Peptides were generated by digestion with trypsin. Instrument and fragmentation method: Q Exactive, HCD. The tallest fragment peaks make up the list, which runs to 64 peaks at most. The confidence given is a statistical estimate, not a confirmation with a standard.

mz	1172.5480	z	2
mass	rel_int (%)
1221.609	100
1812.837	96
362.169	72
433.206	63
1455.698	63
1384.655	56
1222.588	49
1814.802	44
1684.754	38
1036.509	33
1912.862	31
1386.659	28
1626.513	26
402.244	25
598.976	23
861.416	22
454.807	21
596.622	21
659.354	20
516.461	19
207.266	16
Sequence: unknown
Neutral mass: 2343.081 Da